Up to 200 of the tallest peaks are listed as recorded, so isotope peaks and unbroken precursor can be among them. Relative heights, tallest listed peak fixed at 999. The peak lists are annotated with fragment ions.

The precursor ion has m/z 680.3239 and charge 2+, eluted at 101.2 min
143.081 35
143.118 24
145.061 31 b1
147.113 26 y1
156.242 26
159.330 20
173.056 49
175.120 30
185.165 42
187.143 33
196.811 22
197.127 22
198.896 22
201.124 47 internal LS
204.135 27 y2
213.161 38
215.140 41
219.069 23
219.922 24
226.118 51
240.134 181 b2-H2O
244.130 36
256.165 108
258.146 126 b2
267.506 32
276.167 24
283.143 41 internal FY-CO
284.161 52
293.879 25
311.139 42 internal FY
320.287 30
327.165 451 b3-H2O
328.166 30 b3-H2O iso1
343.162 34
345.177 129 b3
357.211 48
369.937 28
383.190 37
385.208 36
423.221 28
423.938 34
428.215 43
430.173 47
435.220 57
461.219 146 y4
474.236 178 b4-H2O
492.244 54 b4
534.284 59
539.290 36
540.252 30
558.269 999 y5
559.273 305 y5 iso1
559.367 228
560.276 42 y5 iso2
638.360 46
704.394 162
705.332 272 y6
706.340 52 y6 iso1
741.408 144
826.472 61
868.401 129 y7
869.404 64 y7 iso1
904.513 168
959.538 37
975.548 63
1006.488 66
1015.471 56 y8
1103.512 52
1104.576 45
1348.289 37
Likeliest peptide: (carb)-TLSFYFPPC(cam)GK
Est. probability: 0.99
PTMs: carbamylation on the N-terminus and carbamidomethylation on C9
Theoretical neutral mass: 1358.6329 Da
Precursor error: +0.2 ppm
Matched intensity: 58%
Residues whose order the peaks leave open: P8-C9

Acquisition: Source organism: Homo sapiens. Sample details: strain: NB4; material: cells; medium: RPMI-1640; method: label-free nanoLC-MS/MS, Q Exactive, Top10 HCD. For digestion, trypsin was used. How were the ions fragmented? By HCD.